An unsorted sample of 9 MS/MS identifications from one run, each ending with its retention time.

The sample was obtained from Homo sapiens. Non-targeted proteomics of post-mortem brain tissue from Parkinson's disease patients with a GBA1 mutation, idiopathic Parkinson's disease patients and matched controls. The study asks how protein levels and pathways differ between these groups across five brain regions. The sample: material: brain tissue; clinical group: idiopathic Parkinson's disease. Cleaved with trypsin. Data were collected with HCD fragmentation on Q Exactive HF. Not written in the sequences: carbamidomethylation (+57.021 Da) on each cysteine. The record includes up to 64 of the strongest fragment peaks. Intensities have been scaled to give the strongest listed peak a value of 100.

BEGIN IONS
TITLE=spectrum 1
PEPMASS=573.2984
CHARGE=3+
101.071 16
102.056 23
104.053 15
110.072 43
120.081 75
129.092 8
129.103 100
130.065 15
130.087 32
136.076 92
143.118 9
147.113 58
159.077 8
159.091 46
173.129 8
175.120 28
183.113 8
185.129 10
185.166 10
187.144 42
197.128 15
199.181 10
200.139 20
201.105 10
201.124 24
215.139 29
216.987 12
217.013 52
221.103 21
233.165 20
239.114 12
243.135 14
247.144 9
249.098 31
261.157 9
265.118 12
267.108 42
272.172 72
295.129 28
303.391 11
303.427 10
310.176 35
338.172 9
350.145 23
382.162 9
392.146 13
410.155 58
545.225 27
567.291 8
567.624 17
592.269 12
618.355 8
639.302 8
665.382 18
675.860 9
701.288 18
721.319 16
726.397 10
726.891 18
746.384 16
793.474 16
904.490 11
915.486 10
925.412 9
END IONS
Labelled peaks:
y1 +K	147.113
y2 +Y	310.176
y5 +ELI	665.382
y6 +K	793.474
y10++	675.860
y11++ +T	726.397
b2 +EH	267.108
b7	925.412
y1-H2O	129.103
y1-NH3	130.087
b2-H2O	249.098
b3-H2O	350.145
b5-H2O	592.269
b6-H2O	721.319
b10-H2O++	639.302
a1	102.056
a2	239.114
p-H2O+++	567.291
p-NH3+++	567.624
immonium H	110.072
immonium Y	136.076
immonium W	159.091
Top candidate: EHTIEEWKELIYK
ID confidence: 0.99
Other possibilities: none close
RT (min): 120.3

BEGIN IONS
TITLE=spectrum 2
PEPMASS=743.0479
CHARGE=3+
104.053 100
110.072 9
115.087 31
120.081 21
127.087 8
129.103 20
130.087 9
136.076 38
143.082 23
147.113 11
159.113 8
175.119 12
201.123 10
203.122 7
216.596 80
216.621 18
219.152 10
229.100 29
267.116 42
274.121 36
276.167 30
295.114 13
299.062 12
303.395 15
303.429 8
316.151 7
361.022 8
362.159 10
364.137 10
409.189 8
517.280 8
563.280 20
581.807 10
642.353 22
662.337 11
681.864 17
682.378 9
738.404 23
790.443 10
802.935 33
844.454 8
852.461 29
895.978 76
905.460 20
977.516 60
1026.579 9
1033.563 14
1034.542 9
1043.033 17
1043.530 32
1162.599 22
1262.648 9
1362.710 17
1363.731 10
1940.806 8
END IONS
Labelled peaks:
y1 +R	175.119
y2 +T	276.167
y5 +TGE	563.280
y6 +V	662.337
y7 +K	790.443
y8 +D	905.460
y9 +K	1033.563
y9++	517.280
y10 +E	1162.599
y10++	581.807
y12 +TV	1362.710
y12++	681.864
y13++ +I	738.404
y14++ +E	802.935
y15++ +V	852.461
y16++ +S	895.978
y17++ +Y	977.516
y18++ +M	1043.033
b2 +AA	143.082
b3 +M	274.121
a2	115.087
internal-TV	201.123
internal-MY-CO	267.116
internal-MY	295.114
internal-SVE	316.151
immonium M	104.053
immonium Y	136.076
y18++ iso1	1043.530
Top candidate: AAMYSVEITVEKDKVTGETR
ID confidence: 0.99
Other possibilities: none close
RT (min): 97.4

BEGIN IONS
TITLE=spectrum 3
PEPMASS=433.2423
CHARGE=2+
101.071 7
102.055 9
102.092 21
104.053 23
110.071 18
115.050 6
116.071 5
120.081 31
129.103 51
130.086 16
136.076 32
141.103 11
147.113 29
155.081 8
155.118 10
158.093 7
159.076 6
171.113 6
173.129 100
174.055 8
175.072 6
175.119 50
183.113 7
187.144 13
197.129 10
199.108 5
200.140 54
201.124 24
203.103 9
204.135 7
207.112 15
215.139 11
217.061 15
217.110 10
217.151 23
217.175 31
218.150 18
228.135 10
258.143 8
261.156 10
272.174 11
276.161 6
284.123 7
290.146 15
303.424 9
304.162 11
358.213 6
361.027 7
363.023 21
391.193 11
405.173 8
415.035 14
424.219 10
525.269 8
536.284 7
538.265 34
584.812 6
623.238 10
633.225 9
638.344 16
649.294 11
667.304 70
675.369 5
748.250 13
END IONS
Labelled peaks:
y1 +K	147.113
y2 +N	261.156
y3 +Y	424.219
y4 +T	525.269
y5 +L	638.344
b2 +NI	228.135
y1-H2O	129.103
y1-NH3	130.086
a2	200.140
immonium Y	136.076
Top candidate: NILTYNK
ID confidence: 0.99
Other possibilities: none close
RT (min): 56.6

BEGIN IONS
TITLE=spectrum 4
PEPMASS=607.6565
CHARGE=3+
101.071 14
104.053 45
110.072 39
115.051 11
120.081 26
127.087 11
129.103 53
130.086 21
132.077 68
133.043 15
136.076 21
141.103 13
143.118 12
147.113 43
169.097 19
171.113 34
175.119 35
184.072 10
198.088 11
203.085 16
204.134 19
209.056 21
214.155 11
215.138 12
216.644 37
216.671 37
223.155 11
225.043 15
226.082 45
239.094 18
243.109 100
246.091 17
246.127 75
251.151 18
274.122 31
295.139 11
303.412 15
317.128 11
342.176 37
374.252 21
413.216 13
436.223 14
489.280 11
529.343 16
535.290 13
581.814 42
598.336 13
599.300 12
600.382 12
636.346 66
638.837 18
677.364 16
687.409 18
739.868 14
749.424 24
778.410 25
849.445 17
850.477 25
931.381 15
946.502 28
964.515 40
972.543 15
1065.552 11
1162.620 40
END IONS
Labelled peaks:
y1 +K	147.113
y4 +SAM	436.223
y5 +V	535.290
y7 +AA	677.364
y8 +T	778.410
y9 +A	849.445
y10 +P	946.502
b2 +CI	274.122
y1-H2O	129.103
y1-NH3	130.086
a1	133.043
a2	246.127
immonium M	104.053
immonium H	110.072
Top candidate: CIIHLHTPATAAVSAMK
ID confidence: 0.99
Other possibilities: none close
Probable second peptide in the scan: SQMKEDPDMASAVAAIR (3+, m/z 607.29): y1 175.119, y5 529.343, y6 600.382, y7 687.409, b8 931.381
RT (min): 98.2

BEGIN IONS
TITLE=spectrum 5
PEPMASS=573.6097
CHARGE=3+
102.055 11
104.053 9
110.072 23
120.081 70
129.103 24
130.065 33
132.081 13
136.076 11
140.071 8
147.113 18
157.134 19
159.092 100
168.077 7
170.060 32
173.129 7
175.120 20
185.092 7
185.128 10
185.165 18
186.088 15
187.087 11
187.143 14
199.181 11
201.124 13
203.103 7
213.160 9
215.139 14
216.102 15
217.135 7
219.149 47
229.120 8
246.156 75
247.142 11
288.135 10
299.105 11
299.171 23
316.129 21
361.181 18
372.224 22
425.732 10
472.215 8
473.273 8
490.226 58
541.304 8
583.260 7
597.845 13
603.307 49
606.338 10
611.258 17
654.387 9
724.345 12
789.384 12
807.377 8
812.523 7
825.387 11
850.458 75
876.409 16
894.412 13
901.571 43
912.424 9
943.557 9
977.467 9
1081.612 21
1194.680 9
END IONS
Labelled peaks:
y1 +R	175.120
y2 +A	246.156
y3 +D	361.181
y4 +E	490.226
y5 +L	603.307
y6 +W	789.384
y7 +S	876.409
y8 +T	977.467
y4-H2O	472.215
b5-H2O	611.258
b6-H2O	724.345
b7-H2O	825.387
b8-H2O	912.424
a1	102.055
a2	203.103
internal-LT-CO	187.143
internal-LT	215.139
immonium H	110.072
immonium F	120.081
immonium W	159.092
Top candidate: ETFNHLTSWLEDAR
ID confidence: 0.99
Other possibilities: none close
RT (min): 135.6

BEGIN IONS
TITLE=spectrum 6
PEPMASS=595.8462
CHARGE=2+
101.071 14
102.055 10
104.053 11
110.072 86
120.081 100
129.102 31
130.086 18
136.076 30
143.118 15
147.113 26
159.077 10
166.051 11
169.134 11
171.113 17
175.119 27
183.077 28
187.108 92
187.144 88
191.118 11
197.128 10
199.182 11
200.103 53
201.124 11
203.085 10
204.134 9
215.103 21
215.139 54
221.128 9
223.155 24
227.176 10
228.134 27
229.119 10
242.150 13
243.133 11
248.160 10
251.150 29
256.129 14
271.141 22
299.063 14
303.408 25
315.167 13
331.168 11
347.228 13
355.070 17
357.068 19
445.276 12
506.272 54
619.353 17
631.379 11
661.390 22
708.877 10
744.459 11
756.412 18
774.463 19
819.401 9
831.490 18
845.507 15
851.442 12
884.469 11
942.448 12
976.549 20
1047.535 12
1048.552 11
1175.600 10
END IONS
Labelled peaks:
y1 +K	147.113
y2 +T	248.160
y3 +V	347.228
y7	661.390
y9 +AL	845.507
y10 +M	976.549
b2 +TL	215.139
y1-H2O	129.102
y1-NH3	130.086
b2-H2O	197.128
a2	187.144
internal-ALG	242.150
internal-GSVA	315.167
immonium M	104.053
Top candidate: TLMALGSVAVTK
ID confidence: 0.99
Other possibilities: none close
Probable second peptide in the scan: AQAVLQQYQHLPSFR (3+, m/z 595.99): y1 175.119, b2 200.103, b3 271.141, y4 506.272, y5 619.353, y6 756.412, y7 884.469, y8 1047.535, y9 1175.600
RT (min): 112.9

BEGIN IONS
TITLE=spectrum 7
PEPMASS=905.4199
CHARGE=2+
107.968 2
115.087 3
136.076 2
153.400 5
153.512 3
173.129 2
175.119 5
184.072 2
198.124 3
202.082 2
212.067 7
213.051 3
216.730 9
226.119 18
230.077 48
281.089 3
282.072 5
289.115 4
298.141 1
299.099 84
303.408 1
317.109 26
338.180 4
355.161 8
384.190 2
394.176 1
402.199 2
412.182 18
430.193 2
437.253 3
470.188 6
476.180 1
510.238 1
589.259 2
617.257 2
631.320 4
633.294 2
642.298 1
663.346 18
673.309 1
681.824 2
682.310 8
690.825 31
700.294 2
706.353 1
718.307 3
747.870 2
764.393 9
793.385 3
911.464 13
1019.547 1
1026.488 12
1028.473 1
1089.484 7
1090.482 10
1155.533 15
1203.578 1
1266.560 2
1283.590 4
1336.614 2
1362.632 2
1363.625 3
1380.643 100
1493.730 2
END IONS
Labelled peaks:
y1 +R	175.119
y2 +Y	338.180
y3 +V	437.253
y5 +PE	663.346
y6 +T	764.393
y7 +F	911.464
y8 +D	1026.488
y9 +E	1155.533
y10 +Q	1283.590
y10++	642.298
y11 +P	1380.643
y11++	690.825
y12 +I	1493.730
b2 +ND	230.077
b3 +S	317.109
b4 +I	430.193
y10-NH3	1266.560
y10-H2O++	633.294
y11-H2O	1362.632
y11-NH3	1363.625
y11-H2O++	681.824
y11-NH3++	682.310
b2-H2O	212.067
b2-NH3	213.051
b3-H2O	299.099
b4-H2O	412.182
a2	202.082
a3	289.115
a4	402.199
internal-PQ-CO	198.124
internal-PQ	226.119
internal-PQE	355.161
internal-PQED	470.188
internal-PQEDF	617.257
internal-PQEDFT	718.307
immonium Y	136.076
Top candidate: NDSIPQEDFTPEVYR
ID confidence: 0.99
Other possibilities: none close
RT (min): 110.5

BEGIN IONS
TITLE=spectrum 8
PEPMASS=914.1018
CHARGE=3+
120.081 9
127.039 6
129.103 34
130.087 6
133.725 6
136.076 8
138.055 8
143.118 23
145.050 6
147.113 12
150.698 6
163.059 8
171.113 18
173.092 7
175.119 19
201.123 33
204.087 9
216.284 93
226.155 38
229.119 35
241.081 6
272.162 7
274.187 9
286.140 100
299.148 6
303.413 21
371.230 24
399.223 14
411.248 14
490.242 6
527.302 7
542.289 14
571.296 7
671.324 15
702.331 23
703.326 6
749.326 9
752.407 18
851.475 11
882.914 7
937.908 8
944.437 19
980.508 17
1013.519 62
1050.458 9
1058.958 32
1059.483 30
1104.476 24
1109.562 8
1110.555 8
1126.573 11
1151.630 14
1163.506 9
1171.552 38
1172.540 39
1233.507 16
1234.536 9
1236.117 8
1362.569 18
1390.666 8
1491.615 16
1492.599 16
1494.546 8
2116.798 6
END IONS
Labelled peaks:
y1 +R	175.119
y2 +V	274.187
y3 +H	411.248
y4 +M	542.289
y5 +E	671.324
y7 +CL	944.437
y8 +C	1104.476
y9 +E	1233.507
y10 +E	1362.569
y11 +E	1491.615
y17++	1058.958
y19++ +PK	1171.552
b2 +DL	229.119
b3 +G	286.140
b4 +I	399.223
y17-NH3++	1050.458
b8-NH3	851.475
a2	201.123
a4	371.230
internal-PKPFG	527.302
immonium F	120.081
Top candidate: DLGIPKPFGPQVEEECCLEMHVR
ID confidence: 0.99
Other possibilities: none close
RT (min): 138.4

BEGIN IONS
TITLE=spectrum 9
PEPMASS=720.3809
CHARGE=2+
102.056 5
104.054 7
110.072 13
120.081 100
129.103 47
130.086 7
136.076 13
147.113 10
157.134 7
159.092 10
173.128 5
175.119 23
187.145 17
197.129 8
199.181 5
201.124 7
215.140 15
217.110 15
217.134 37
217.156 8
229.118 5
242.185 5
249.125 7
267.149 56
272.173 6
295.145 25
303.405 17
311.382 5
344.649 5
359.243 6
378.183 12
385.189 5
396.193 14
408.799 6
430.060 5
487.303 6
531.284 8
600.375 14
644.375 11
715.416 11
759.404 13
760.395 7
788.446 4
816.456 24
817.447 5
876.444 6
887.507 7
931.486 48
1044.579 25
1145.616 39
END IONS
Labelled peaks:
y1 +R	175.119
y3 +AL	359.243
y4 +Q	487.303
y5 +L	600.375
y6 +D	715.416
y7 +T	816.456
y8 +D	931.486
y9 +L	1044.579
y10 +T	1145.616
b2 +FF	295.145
b3 +T	396.193
b3-H2O	378.183
a2	267.149
internal-TL-CO	187.145
internal-TL-H2O	197.129
internal-LD-CO	201.124
internal-TL	215.140
internal-LD	229.118
internal-FT	249.125
immonium F	120.081
Top candidate: FFTLDTDLQALR
ID confidence: 0.99
Other possibilities: none close
RT (min): 156.5